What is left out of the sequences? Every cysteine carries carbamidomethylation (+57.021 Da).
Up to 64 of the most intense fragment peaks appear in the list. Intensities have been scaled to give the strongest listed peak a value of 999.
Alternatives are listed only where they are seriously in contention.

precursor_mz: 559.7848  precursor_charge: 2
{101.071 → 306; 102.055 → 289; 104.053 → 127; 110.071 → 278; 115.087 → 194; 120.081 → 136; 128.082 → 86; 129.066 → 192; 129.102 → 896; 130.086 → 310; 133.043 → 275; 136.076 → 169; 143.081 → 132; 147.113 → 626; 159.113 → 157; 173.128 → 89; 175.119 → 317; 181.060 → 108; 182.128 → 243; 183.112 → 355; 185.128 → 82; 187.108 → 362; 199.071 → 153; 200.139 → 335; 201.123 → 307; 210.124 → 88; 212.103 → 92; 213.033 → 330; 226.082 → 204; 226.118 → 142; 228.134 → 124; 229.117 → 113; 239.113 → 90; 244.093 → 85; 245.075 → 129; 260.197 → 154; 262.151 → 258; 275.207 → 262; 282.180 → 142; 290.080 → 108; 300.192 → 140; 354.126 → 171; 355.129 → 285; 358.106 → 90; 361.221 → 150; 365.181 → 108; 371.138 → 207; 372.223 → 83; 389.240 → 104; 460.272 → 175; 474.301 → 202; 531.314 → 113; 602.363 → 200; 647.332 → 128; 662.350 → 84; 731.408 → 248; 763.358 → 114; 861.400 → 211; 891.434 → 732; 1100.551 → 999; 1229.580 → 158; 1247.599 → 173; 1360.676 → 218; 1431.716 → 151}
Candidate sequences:
#1 QVCEQLVSR, 99%
Mods: only the fixed ones
Molecular formula: C45H79N15O16S
Theoretical neutral mass: 1117.5550 Da
Cleavages seen: 7 of 8
From protein: Collagen alpha-1(XII) chain (col12a1a, A0AB32TBL0)
Location: 2914-2922
Taxon: Danio rerio
Observed mass: 1117.555 Da
Stretches of unproven order: Q1-V2
Assigned peaks: 175.119 [y1]; 262.151 [y2]; 361.221 [y3]; 474.301 [y4]; 602.363 [y5]; 731.408 [y6]; 891.434 [y7]; 228.134 [b2]; 210.124 [b2-H2O]; 371.138 [b3-NH3]; 101.071 [a1]; 200.139 [a2]; 282.180 [internal LVS-H2O]; 300.192 [internal LVS]; 102.055 [imm. E]; 133.043 [imm. C(cam)]

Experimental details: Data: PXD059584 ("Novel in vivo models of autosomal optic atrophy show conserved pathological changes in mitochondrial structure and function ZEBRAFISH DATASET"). Sample source (organism): Danio rerio. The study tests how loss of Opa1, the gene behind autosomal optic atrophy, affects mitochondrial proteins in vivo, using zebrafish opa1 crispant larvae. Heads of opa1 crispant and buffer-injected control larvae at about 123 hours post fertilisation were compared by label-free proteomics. The sample: material: larval heads. Proteins were digested with trypsin. What were the spectra measured on? Q Exactive. These are deconvoluted peaks, so an ion of higher charge, the precursor included, can appear at its 1+ m/z.